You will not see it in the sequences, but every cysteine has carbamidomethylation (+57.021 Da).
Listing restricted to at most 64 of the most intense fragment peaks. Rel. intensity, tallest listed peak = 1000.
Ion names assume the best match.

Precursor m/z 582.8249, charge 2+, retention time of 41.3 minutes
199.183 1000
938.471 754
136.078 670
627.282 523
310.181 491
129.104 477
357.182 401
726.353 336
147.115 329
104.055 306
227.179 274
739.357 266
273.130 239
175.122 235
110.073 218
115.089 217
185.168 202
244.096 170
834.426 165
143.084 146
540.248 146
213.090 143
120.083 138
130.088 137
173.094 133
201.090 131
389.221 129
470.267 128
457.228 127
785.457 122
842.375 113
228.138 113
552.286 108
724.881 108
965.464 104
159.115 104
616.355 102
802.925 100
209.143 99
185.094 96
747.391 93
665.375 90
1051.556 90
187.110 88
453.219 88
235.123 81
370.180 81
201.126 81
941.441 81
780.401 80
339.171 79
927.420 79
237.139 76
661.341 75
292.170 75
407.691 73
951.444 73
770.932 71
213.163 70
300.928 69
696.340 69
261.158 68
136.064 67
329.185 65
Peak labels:
147.12  y1 +K
261.16  y3 +GG
389.22  y4 +Q
552.29  y5 +Y
665.38  y6 +L
780.40  y7 +D
938.47  y9 +GT
1051.56  y10 +I
227.18  b2 +II
129.10  y1-H2O
130.09  y1-NH3
187.11  y2-NH3
199.18  a2
136.08  immonium Y
Likeliest peptide: IIGTDLYQGGK (secure)
Chemical formula: C52H85N13O17
Explained intensity: 37%
Observed mass: 1163.635 Da
Residues whose order the peaks leave open: G3-T4
Probable co-eluting peptide: AEMSMAQLER (2+, m/z 583.28): y1 175.12, b2 201.09, y5 616.36, y6 747.39, y7 834.43, y8 965.46

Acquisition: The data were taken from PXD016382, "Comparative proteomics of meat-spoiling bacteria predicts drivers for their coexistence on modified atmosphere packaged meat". The sample: material: bacterial cells; medium: meat simulation medium; time: exponential growth phase. Proteolysis: trypsin. Instrument and fragmentation method: Q Exactive HF-X, HCD.